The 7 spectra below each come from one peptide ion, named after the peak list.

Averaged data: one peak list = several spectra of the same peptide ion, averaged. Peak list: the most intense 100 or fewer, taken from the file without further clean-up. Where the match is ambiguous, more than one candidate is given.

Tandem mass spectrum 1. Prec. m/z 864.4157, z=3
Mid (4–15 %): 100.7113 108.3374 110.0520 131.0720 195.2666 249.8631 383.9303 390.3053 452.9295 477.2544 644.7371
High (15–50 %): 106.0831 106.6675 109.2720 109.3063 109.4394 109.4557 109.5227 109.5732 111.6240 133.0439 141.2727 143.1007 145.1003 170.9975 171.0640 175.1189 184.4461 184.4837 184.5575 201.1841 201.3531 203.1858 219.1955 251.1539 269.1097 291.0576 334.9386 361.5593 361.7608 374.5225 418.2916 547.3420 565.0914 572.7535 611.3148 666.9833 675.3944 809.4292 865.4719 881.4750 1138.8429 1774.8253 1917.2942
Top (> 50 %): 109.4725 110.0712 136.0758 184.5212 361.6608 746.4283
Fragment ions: imm H = 110.0712, imm C(cam) = 133.0439, imm Y = 136.0758, y1+ = 175.1189, a1+ = 390.3053, b1+ = 418.2916, b2+ = 547.3420, y5+ = 611.3148, b3+ = 675.3944, b4+ = 746.4283
Call: [iTRAQ8plex]-LEQAYC[Carbamidomethyl]GNIGFEYMHIADR 90%
Formula: C107[13C]7H171N30[15N]O34S2

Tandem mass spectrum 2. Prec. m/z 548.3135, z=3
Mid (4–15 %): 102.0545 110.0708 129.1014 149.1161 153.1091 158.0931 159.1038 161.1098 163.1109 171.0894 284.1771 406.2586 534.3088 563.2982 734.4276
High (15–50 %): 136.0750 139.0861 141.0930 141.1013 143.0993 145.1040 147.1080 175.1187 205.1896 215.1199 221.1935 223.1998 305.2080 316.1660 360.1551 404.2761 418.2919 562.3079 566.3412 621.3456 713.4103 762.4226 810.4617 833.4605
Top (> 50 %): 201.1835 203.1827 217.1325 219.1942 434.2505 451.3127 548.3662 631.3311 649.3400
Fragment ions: imm E = 102.0545, cleaved tag = 305.2080, int(APF) = 316.1660, int(PFD) = 360.1551, a1+ = 406.2586, b1+ = 434.2505, y1+ = 451.3127, a2+ = 534.3088, b2+ = 562.3079, y2+ = 566.3412, a3+ = 621.3456, b3-H2O+ = 631.3311, b3+ = 649.3400, y3+ = 713.4103, a4+ = 734.4276, b4+ = 762.4226, y4+ = 810.4617, b5+ = 833.4605
Call: [iTRAQ8plex]-EQSLAPFDK[iTRAQ8plex] 99%
Formula: C60[13C]14H119N17[15N]2O22

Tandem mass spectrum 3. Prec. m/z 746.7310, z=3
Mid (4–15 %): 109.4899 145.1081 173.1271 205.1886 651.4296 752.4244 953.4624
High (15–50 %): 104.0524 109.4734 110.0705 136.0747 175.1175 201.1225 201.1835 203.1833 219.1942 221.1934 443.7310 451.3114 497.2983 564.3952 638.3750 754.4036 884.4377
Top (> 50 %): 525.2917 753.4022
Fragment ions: imm M = 104.0524, imm Y = 136.0747, int(TV-CO) = 173.1271, int(TV) = 201.1225, y1+ = 451.3114, a2+ = 497.2983, b2+ = 525.2917, y2+ = 564.3952, b3+ = 638.3750, y3+ = 651.4296, b4+ = 753.4022, b4+ 13C = 754.4036, b5+ = 884.4377, b6-H2O+ = 953.4624
Call: [iTRAQ8plex]-GYIDMSTVDAETSLK[iTRAQ8plex] 99%
Formula: C83[13C]14H160N22[15N]2O33S

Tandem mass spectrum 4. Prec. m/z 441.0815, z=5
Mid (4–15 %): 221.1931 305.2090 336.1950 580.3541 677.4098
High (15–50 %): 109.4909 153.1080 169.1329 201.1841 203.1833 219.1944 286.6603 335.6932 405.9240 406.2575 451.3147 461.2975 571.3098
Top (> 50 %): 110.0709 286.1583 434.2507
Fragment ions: imm H = 110.0709, b2++ = 286.1583, b2++ 13C = 286.6603, cleaved tag = 305.2090, b3++ = 335.6932, b3++ 13C = 336.1950, b5+++ = 405.9240, b5+++ 13C = 406.2575, b1+ = 434.2507, y1+ = 451.3147, b2+ = 571.3098, y2+ = 580.3541, y3+ = 677.4098
Call: [iTRAQ8plex]-EHVIK[iTRAQ8plex]PVIPEK[iTRAQ8plex] 99%
Formula: C81[13C]21H173N24[15N]3O25

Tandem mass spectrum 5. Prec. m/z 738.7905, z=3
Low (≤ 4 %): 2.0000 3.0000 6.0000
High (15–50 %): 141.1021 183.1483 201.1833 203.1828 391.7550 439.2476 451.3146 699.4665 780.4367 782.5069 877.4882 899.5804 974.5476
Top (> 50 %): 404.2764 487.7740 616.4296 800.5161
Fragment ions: b1+ = 404.2764, y5++ = 439.2476, y1+ = 451.3146, y6++ = 487.7740, b3+ = 616.4296, b4-H2O+ = 699.4665, y4+ = 780.4367, b5-H2O+ = 800.5161, y5+ = 877.4882, b6-H2O+ = 899.5804, y6+ = 974.5476
Call: [iTRAQ8plex]-VLVTTVIPLPPAEEK[iTRAQ8plex] 90%
Formula: C89[13C]14H176N22[15N]2O28

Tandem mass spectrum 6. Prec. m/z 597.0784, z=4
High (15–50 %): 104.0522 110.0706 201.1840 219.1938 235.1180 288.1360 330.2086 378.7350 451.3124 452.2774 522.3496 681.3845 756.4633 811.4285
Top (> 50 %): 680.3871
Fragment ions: imm M = 104.0522, imm H = 110.0706, int(PH) = 235.1180, int(VMG) = 288.1360, y3++ = 330.2086, y4++ = 378.7350, y1+ = 451.3124, b1+ = 452.2774, y2+ = 522.3496, b3+ = 680.3871, b3+ 13C = 681.3845, y4+ = 756.4633, b4+ = 811.4285
Call: [iTRAQ8plex]-FLDMFGDVVMGIPHAK[iTRAQ8plex] 90%
Formula: C96[13C]14H173N25[15N]2O27S2

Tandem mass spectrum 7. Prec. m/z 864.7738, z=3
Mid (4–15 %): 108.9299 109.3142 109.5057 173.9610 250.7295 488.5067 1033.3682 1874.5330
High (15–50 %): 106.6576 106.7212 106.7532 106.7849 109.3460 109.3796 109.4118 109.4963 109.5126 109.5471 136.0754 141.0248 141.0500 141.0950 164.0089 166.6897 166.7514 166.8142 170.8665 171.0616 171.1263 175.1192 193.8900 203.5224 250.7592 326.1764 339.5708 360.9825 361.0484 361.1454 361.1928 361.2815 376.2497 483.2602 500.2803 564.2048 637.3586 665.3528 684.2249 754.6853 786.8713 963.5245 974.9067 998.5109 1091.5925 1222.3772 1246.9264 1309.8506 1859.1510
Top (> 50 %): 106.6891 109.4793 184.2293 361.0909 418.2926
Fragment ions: imm Y = 136.0754, y1+ = 175.1192, int(PVE) = 326.1764, b1+ = 418.2926, y4-NH3+ = 483.2602, y4+ = 500.2803, a3+ = 637.3586, b3+ = 665.3528, b6+ = 963.5245, y8+ = 998.5109, b7+ = 1091.5925
Call: [iTRAQ8plex]-LSC[Carbamidomethyl]LGQQINFEAYTYPVER 90%
Formula: C109[13C]7H178N29[15N]O35S

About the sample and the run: Taxonomy: Arabidopsis thaliana. Which fragmentation method? HCD.